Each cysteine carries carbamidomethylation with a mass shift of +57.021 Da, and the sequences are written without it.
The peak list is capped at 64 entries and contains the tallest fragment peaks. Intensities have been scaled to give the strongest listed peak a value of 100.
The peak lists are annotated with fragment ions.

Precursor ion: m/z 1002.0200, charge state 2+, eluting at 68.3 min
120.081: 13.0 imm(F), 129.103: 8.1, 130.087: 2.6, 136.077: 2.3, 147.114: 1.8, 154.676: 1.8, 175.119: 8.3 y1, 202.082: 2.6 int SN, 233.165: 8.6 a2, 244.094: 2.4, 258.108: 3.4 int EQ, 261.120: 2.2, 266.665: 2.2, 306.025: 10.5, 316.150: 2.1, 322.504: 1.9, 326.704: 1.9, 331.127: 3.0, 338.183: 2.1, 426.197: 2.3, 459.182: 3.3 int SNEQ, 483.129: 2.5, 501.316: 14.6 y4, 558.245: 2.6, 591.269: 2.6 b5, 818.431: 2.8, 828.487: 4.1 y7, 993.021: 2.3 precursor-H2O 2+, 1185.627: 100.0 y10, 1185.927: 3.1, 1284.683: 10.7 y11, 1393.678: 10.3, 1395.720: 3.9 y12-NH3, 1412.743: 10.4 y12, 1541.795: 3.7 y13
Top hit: FISNEQVPMEVIDNVIR (confidence 90%)
PTMs: none | Monoisotopic mass: 2002.0194 Da | Precursor mass error: +3.0 ppm | Bond coverage: 7 of 16 | Source protein: Iodotyrosine deiodinase 1 (IYD, Q6PHW0) | Organism: Homo sapiens | Order taken from the database: F1-N4, P8-E10, V11-D13, N14-I16

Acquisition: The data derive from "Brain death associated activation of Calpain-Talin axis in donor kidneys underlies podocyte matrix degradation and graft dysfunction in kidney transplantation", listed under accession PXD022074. Origin (species): Homo sapiens. Sample details: run type: fraction series; material: kidney cortex biopsy, pooled; fraction: gel slice 16. Digestion was done with trypsin. These spectra were measured on Q Exactive HF.